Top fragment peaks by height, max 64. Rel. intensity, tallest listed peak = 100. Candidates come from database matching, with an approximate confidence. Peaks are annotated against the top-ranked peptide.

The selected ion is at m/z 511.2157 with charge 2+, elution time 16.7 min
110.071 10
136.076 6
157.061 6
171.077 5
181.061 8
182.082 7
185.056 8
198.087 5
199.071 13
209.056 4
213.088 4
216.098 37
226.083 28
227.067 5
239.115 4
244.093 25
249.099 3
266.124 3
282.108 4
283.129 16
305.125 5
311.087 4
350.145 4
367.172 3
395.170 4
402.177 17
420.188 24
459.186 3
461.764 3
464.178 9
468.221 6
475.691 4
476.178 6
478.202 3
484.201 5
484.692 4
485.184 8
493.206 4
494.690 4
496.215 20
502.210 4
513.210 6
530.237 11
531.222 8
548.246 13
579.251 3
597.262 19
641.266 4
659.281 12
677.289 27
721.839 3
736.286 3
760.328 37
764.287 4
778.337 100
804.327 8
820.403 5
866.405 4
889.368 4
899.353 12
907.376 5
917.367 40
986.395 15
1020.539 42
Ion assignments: 182.082 y1, 283.129 y2, 420.188 y3, 548.246 y4, 677.289 y5, 778.337 y6, 907.376 y7, 244.093 b2, 402.177 y3-H2O, 530.237 y4-H2O, 531.222 y4-NH3, 659.281 y5-H2O, 760.328 y6-H2O, 889.368 y7-H2O, 226.083 b2-H2O, 227.067 b2-NH3, 216.098 a2, 502.210 precursor-H2O^2, 239.115 internal HT, 266.124 internal QH, 367.172 internal QHT, 395.170 internal EQH, 496.215 internal TEQH, 110.071 imm(H), 136.076 imm(Y)
Candidate peptides:
* NETEQHTY [0.99]
Modified residues: none
Matched intensity: 59%
Backbone bonds with an ion: 7 of 7
From protein: Nonsense-mediated mRNA decay factor SMG7 (SMG7, Q92540)
Order not fixed by the main ion series: none

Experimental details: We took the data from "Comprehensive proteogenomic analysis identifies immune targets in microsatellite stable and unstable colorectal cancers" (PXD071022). Sample from Homo sapiens. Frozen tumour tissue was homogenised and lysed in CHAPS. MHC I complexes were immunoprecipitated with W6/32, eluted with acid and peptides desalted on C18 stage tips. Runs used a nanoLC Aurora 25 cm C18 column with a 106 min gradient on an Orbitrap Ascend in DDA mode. Sample details: material: primary tumor tissue (large intestine); clinical group: colorectal adenocarcinoma; extract: HLA class I peptides (W6/32 immunoprecipitation). Data were acquired on peptides that had not been treated with a protease. Acquired on Orbitrap Ascend.